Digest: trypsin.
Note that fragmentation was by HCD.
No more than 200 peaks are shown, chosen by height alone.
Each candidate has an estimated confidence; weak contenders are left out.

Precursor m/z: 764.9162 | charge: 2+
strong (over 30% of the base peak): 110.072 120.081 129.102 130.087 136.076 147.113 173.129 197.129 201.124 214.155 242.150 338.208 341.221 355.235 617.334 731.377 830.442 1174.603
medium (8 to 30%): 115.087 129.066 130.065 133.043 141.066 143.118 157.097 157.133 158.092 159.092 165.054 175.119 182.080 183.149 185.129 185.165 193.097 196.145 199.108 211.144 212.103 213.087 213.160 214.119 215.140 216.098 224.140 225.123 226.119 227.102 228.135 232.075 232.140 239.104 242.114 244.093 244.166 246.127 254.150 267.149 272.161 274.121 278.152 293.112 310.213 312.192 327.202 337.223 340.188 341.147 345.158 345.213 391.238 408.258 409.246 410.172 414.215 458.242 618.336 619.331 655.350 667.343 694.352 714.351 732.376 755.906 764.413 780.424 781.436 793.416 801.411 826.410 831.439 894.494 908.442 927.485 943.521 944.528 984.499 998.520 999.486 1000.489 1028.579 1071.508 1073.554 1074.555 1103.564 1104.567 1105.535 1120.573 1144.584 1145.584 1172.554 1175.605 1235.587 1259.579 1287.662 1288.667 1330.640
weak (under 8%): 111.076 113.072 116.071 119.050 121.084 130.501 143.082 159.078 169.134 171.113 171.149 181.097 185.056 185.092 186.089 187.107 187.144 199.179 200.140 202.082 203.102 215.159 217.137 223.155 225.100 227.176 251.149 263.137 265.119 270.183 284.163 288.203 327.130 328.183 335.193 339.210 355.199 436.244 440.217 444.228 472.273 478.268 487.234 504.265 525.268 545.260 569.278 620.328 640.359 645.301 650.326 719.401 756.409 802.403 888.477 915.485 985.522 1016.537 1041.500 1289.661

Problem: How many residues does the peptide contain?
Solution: Residue count: 13.

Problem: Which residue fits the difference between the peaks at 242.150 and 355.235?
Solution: The spacing of 113.085 matches leucine or isoleucine (L/I), whose residue mass is 113.084.

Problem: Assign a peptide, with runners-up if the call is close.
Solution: QLLAC[+57.0215]IVNPEIMK (99%)

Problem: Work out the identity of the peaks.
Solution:
- 214.16: a2
- 617.33: y5
- 242.15: b2
- 355.24: b3
- 338.21: b3-NH3
- 830.44: y7
- 147.11: y1
- 1174.60: y10
- 129.10: y1-H2O
- 731.38: y6
- 130.09: y1-NH3
- 1175.61: y10 M+1
- 1103.56: y9
- 224.14: b2-H2O
- 278.15: y2
- 340.19: int(PEI)
- 1104.57: y9 M+1
- 755.91: precursor-H2O 2+
- 943.52: y8
- 409.25: b4-NH3
- 341.15: int(NPE)
- 345.16: int(LAC[+57.0215])
- 133.04: immonium C(cam)
- 618.34: y5 M+1
- 831.44: y7 M+1
- 732.38: y6 M+1
- 225.12: b2-NH3
- 391.24: y3
- 894.49: b8-H2O
- 1120.57: b10-H2O
- 337.22: b3-H2O
- 408.26: b4-H2O
- 944.53: y8 M+1
- 327.20: int(IVN)
- 714.35: y6-NH3
- 458.24: int(LLAC[+57.0215])
- 569.28: b5-NH3
- 756.41: precursor-H2O 2+ M+1
- 440.22: int(VNPE)
- 215.16: a2 M+1
- 444.23: int(AC[+57.0215]IV)
- 487.23: int(C[+57.0215]IVN)
- 472.27: y8 2+
- 339.21: b3-NH3 M+1

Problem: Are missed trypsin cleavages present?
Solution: No, none.

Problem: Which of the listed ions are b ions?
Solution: b2 and b3.